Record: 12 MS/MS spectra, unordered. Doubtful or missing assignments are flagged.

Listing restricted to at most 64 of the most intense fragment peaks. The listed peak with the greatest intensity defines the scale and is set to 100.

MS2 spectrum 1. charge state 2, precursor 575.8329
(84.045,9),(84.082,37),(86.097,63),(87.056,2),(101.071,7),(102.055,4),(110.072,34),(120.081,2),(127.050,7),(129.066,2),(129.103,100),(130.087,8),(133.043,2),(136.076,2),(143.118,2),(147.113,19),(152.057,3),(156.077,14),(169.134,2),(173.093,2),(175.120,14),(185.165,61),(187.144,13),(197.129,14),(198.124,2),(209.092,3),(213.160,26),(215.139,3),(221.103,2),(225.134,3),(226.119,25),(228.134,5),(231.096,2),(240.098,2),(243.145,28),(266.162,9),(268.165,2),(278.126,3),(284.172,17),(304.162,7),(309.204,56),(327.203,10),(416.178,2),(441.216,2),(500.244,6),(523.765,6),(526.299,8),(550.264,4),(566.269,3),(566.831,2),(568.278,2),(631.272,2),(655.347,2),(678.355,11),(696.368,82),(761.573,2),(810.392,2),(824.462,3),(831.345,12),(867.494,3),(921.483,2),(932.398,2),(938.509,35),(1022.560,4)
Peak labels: 84.045: immonium E-H2O, 84.082: immonium K-NH3, 86.097: immonium L/I, 87.056: immonium N, 102.055: immonium E, 110.072: immonium H, 129.103: y1-H2O, 130.087: y1-NH3, 147.113: y1, 169.134: int. PV-CO, 185.165: a2, 197.129: int. PV, 213.160: b2, 228.134: int. IN, 243.145: int. NK, 266.162: y2-H2O, 268.165: b5-NH3(2+), 284.172: y2, 327.203: b3, 500.244: y4, 526.299: y9(2+), 550.264: int. PVSEH, 566.831: precursor-H2O(2+), 678.355: y6-H2O, 696.368: y6, 824.462: y7, 867.494: b8, 921.483: y8-NH3, 938.509: y8
Sequences that fit:
  VINKPVSEHK (99%)
Formula: C51H87N15O15 | Monoisotopic mass: 1149.6506 Da | Order not fixed by the main ion series: P5-V6, S7-E8

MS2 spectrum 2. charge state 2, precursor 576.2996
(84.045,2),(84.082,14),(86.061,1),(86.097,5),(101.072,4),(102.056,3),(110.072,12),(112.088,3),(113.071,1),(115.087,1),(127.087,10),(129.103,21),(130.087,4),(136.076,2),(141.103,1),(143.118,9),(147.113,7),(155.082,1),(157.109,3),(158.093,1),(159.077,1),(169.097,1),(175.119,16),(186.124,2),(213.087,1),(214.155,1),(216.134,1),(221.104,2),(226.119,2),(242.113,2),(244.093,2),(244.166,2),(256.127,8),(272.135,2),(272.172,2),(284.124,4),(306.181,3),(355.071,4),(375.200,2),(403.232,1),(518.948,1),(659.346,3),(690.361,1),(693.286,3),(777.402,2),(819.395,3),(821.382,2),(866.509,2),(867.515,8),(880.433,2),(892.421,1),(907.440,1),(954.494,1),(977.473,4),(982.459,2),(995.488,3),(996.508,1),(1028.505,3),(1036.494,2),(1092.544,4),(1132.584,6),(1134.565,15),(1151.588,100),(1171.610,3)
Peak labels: 84.045: immonium E-H2O, 86.097: immonium L/I, 102.056: immonium E, 110.072: immonium H, 112.088: immonium R-NH3, 157.109: y1-H2O, 158.093: y1-NH3, 175.119: y1, 375.200: y3, 777.402: b7, 880.433: y8-H2O, 977.473: b9, 995.488: y9, 1151.588: precursor
Sequences that fit:
  RPGHSLEAER (90%)
Formula: C47H78N18O16 | Monoisotopic mass: 1150.5843 Da | Order not fixed by the main ion series: P2-E7, A8-E9

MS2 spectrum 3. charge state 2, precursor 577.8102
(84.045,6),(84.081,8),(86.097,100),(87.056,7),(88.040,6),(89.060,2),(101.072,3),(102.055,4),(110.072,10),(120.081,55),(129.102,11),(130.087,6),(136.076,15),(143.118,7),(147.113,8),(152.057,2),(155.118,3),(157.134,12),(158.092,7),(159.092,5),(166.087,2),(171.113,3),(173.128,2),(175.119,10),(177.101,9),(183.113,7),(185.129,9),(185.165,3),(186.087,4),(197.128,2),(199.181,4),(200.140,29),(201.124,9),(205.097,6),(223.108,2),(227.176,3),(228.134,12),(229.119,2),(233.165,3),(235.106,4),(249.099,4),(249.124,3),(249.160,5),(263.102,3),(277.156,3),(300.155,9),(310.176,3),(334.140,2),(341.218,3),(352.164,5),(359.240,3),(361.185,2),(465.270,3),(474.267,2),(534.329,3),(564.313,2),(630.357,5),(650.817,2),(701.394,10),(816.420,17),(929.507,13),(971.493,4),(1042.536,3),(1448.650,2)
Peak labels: 84.081: immonium K-NH3, 86.097: immonium L/I, 88.040: immonium D, 120.081: immonium F, 129.102: y1-H2O, 130.087: y1-NH3, 136.076: immonium Y, 143.118: int. AV-CO, 147.113: y1, 157.134: a2, 171.113: int. AV, 185.129: b2, 201.124: int. DL-CO, 229.119: int. DL, 235.106: int. DF-CO, 249.160: int. LY-CO, 263.102: int. DF, 277.156: int. LY, 300.155: b3, 310.176: y2, 334.140: int. ADF
Sequences that fit:
  IADFAVDLYK (90%)
Formula: C55H83N11O16 | Monoisotopic mass: 1153.6019 Da | Order not fixed by the main ion series: I1-A2, F4-L8

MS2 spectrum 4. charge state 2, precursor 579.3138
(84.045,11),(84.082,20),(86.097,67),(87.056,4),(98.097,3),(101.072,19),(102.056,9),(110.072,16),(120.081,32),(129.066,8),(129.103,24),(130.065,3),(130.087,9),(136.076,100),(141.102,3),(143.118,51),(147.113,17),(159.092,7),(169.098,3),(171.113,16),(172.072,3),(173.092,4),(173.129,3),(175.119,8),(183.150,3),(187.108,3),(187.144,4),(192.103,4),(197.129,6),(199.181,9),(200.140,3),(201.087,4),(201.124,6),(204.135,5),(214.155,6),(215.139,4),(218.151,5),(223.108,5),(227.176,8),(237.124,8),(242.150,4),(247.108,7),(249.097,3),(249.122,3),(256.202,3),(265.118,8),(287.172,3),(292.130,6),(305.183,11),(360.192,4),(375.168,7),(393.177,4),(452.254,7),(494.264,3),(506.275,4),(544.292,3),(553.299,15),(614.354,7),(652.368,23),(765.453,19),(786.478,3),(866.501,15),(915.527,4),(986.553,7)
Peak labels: 84.082: immonium K-NH3, 86.097: immonium L/I, 101.072: a2, 120.081: immonium F, 129.066: b2, 129.103: y1-H2O, 130.087: y1-NH3, 136.076: immonium Y, 147.113: y1, 187.144: int. TL-CO, 197.129: int. TL-H2O, 200.140: y2-H2O, 201.124: y2-NH3, 215.139: int. TL, 218.151: y2, 237.124: int. YT-CO, 247.108: int. YT-H2O, 249.122: int. TF, 265.118: int. YT, 287.172: y3-H2O, 292.130: b3, 305.183: y3, 375.168: b4-H2O, 393.177: b4, 452.254: y4, 506.275: y9-H2O(2+), 553.299: y5, 652.368: y6, 765.453: y7, 866.501: y8
Sequences that fit:
  GAYTLVTFSAK (99%)
Formula: C54H84N12O16 | Monoisotopic mass: 1156.6128 Da | Order not fixed by the main ion series: G1-A2

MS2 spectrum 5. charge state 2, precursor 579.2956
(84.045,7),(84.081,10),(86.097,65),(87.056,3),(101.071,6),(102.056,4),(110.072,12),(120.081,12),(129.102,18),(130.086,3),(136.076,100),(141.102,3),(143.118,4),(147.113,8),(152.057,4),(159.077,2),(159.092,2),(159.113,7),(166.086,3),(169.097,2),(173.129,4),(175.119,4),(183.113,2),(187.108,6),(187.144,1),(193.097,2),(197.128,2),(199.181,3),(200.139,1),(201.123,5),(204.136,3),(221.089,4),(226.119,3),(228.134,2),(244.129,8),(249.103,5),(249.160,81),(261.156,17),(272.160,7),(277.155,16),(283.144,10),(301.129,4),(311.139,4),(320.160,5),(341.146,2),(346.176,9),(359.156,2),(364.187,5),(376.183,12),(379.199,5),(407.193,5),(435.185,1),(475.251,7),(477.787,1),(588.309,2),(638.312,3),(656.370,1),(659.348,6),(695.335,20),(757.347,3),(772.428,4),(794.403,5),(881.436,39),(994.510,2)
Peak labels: 84.081: immonium K-NH3, 86.097: immonium L/I, 87.056: immonium N, 129.102: y1-H2O, 130.086: y1-NH3, 136.076: immonium Y, 147.113: y1, 159.113: int. SV-CO, 169.097: int. SV-H2O, 173.129: int. IS-CO, 183.113: int. IS-H2O, 187.108: int. SV, 201.123: int. IS, 244.129: y2-NH3, 249.160: a2, 261.156: y2, 277.155: b2, 320.160: int. VGY, 346.176: b3-H2O, 359.156: y3-NH3, 364.187: b3, 376.183: y3, 407.193: int. SVGY, 435.185: int. GYVD, 475.251: y4, 638.312: y5, 695.335: y6, 794.403: y7, 881.436: y8
Sequences that fit:
  YISVGYVDNK (99%)
Formula: C53H80N12O17 | Monoisotopic mass: 1156.5764 Da | Order not fixed by the main ion series: Y1-I2

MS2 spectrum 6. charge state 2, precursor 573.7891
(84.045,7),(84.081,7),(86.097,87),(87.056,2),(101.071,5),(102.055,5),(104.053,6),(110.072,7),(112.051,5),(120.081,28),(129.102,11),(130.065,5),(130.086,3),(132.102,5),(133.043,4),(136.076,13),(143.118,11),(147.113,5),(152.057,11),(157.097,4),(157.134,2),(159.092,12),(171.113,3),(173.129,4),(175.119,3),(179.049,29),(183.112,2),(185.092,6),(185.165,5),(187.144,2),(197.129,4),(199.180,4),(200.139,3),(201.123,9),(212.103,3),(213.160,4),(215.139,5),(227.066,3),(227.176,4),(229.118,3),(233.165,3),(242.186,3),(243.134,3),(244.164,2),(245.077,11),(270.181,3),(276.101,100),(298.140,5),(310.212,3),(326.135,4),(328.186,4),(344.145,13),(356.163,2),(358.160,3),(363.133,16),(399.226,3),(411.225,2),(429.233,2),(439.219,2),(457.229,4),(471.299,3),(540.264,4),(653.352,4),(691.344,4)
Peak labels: 84.045: immonium E-H2O, 86.097: immonium L/I, 102.055: a1, 133.043: immonium C(cam), 157.097: int. SP-CO, 173.129: int. LS-CO, 179.049: y1, 183.112: int. LS-H2O, 185.092: int. SP, 185.165: int. VL-CO, 187.144: int. LT-CO, 197.129: int. LT-H2O, 199.180: int. LL-CO, 201.123: int. LS, 213.160: int. VL, 215.139: int. LT, 227.066: b2-H2O, 227.176: int. LL, 245.077: b2, 276.101: y2, 326.135: b3-H2O, 328.186: int. DVL, 344.145: b3, 363.133: y3, 399.226: int. TLSP, 429.233: a4, 439.219: b4-H2O, 457.229: b4, 653.352: b6-H2O
Sequences that fit:
  EDVLLTLSPC(cam) (99%)
Formula: C49H83N11O18S | Monoisotopic mass: 1145.5638 Da | Order not fixed by the main ion series: E1-D2, L5-L7

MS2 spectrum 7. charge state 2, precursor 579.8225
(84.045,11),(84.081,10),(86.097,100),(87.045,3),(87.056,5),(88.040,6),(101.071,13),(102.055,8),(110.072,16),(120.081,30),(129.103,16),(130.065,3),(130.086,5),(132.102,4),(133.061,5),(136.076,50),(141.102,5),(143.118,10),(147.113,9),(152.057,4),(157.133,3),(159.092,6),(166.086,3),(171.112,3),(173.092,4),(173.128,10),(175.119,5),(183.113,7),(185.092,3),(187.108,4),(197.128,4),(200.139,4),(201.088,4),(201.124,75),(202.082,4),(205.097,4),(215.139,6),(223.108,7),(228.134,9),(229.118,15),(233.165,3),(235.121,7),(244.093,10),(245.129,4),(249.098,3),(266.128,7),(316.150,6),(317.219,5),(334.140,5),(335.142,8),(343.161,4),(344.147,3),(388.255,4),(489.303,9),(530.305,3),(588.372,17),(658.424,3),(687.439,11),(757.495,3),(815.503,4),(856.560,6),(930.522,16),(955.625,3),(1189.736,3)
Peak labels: 84.045: immonium Q-NH3, 84.081: immonium K-NH3, 86.097: immonium L/I, 88.040: a1, 101.071: immonium Q, 129.103: y1-H2O, 130.086: y1-NH3, 143.118: int. GL-CO, 147.113: y1, 171.112: int. GL, 173.092: int. TA, 200.139: int. QV-CO, 201.124: a2, 228.134: int. QV, 229.118: b2, 244.093: int. DQ, 316.150: a3, 317.219: y3, 343.161: int. DQV, 344.147: b3, 388.255: y4, 489.303: y5, 588.372: y6, 687.439: y7, 815.503: y8, 930.522: y9
Sequences that fit:
  DIDQVVTAGLK (99%)
Formula: C50H87N13O18 | Monoisotopic mass: 1157.6292 Da | Order not fixed by the main ion series: D1-I2, G9-L10

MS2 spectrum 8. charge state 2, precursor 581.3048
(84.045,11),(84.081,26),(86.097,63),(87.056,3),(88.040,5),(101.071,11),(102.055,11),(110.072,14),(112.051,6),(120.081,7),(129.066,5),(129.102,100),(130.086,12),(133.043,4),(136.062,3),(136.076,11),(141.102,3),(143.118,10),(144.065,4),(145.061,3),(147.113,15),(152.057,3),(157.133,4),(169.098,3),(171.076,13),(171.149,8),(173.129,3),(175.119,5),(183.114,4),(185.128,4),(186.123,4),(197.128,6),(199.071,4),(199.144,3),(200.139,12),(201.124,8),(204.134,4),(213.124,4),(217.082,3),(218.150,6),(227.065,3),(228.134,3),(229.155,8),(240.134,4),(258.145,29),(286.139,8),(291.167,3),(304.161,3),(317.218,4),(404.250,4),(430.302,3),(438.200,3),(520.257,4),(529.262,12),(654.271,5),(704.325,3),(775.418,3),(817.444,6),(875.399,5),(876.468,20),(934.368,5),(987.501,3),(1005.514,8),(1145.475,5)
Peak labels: 84.045: immonium E-H2O, 84.081: immonium K-NH3, 86.097: immonium L/I, 88.040: immonium D, 102.055: immonium E, 143.118: a2, 175.119: y1, 240.134: b3-H2O, 258.145: b3, 775.418: y7, 987.501: b10
Sequences that fit:
  GLSEKGSGRDR (40%)
  TLEELEELGK with an M+1 precursor (10%)
  anything else (50%)
Different peptides fit this precursor.

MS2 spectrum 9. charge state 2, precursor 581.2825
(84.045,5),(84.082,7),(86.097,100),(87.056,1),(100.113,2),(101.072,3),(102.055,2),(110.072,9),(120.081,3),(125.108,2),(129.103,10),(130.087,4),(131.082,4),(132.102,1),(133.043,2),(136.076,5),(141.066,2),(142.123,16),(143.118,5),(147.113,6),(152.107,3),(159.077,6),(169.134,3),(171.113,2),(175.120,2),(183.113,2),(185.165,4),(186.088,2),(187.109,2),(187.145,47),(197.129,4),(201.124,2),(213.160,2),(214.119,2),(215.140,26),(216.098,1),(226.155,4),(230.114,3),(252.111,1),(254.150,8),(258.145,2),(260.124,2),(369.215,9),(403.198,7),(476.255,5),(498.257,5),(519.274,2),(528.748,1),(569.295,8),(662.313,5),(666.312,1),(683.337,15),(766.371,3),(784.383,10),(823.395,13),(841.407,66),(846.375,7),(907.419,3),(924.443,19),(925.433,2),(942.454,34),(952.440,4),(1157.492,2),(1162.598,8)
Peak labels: 84.045: immonium Q-NH3, 84.082: immonium K-NH3, 86.097: immonium L/I, 101.072: immonium Q, 129.103: y1-H2O, 130.087: y1-NH3, 147.113: y1, 183.113: b2-H2O, 201.124: b2, 226.155: y2-H2O, 403.198: b4
Sequences that fit:
  SLMASDGQQPK (90%)
Formula: C47H80N14O18S | Monoisotopic mass: 1160.5496 Da | Order not fixed by the main ion series: S1-L2, M3-A4, S5-P10

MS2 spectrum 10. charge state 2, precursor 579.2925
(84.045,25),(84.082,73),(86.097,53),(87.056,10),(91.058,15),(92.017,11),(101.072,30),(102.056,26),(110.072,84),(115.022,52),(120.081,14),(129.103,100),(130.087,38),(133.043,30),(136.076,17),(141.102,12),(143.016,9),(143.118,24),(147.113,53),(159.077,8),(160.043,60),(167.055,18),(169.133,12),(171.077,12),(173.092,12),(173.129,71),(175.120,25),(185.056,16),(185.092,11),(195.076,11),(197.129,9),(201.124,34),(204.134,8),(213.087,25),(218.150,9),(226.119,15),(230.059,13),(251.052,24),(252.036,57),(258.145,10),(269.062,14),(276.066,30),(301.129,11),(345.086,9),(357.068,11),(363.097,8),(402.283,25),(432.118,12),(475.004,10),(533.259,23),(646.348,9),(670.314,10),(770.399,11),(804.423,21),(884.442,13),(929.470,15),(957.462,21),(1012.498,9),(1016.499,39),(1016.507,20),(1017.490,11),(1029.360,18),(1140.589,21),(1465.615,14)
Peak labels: 84.082: immonium K-NH3, 86.097: immonium L/I, 110.072: immonium H, 129.103: y1-H2O, 130.087: y1-NH3, 147.113: y1, 173.129: a2, 201.124: b2, 533.259: y5, 670.314: y6, 957.462: y9
Sequences that fit:
  SLSTVHPDSSK (90%)
Formula: C48H80N14O19 | Monoisotopic mass: 1156.5724 Da | Order not fixed by the main ion series: S1-L2, S3-V5, P7-S10

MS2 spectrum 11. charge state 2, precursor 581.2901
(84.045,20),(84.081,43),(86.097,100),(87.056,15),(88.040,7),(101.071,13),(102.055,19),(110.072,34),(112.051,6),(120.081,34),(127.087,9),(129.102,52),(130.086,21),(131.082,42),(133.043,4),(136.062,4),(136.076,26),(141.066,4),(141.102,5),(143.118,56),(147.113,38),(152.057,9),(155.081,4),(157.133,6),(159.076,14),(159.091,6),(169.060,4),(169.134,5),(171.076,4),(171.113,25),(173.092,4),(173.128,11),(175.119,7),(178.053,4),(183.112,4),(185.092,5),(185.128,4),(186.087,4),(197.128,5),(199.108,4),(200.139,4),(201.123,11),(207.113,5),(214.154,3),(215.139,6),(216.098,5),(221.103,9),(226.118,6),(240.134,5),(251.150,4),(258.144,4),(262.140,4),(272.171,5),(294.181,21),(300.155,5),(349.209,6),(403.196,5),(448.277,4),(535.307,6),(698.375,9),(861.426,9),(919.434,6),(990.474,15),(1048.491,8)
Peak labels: 84.081: immonium K-NH3, 86.097: immonium L/I, 88.040: immonium D, 110.072: immonium H, 120.081: immonium F, 129.102: y1-H2O, 130.086: y1-NH3, 133.043: immonium C(cam), 147.113: y1, 173.128: a2, 183.112: b2-H2O, 201.123: b2, 240.134: b3-H2O, 258.144: b3, 262.140: y2, 1048.491: y9
Sequences that fit:
  LSGFHVC(cam)VDK (98%)
Formula: C51H80N14O15S | Monoisotopic mass: 1160.5648 Da | Order not fixed by the main ion series: F4-V8

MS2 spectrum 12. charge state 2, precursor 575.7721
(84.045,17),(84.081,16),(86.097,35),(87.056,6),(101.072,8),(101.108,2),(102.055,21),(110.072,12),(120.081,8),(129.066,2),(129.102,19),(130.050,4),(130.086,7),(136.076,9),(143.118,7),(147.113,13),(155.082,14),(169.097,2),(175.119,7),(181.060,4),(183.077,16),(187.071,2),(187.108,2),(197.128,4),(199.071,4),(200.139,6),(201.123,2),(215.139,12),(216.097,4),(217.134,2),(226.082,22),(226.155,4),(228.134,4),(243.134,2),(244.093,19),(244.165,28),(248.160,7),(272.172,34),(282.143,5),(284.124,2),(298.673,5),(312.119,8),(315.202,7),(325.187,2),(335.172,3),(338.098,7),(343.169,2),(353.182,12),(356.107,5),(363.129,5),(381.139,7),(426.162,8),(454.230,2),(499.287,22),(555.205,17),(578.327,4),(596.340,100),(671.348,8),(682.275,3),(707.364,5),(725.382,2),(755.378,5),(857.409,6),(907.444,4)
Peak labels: 84.045: a1, 84.081: immonium K-NH3, 87.056: immonium N, 101.072: immonium Q, 101.108: immonium K, 102.055: immonium E, 129.102: y1-H2O, 130.086: y1-NH3, 147.113: y1, 155.082: a2, 169.097: int. AP, 183.077: b2, 216.097: int. EN-CO, 226.082: int. EN-H2O, 226.155: y2-H2O, 244.093: int. EN, 244.165: y2, 282.143: int. PPS, 284.124: a3, 298.673: y6(2+), 312.119: b3, 315.202: y3, 353.182: int. PPSA, 426.162: b4, 499.287: y5, 555.205: b5, 578.327: y6-H2O, 596.340: y6, 725.382: y7
Sequences that fit:
  (pyro)-QAENEPPSAPK (99%)
Formula: C49H75N13O19 | Monoisotopic mass: 1149.5302 Da | Order not fixed by the main ion series: Q1-A2, P7-S8

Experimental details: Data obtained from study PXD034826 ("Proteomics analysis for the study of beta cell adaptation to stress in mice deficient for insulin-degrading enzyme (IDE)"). The sample was prepared from Mus musculus. Islets (~100 per mouse) lysed in RIPA, ethanol-precipitated, reduced/alkylated (TCEP/CAA), trypsin digested; nanoLC on 50 cm C18 column, 180 min gradient, Q Exactive Plus, top-10 data-dependent HCD, triplicate injections. Digestion was done with trypsin. Note that fragments of known charge are reported as if singly charged.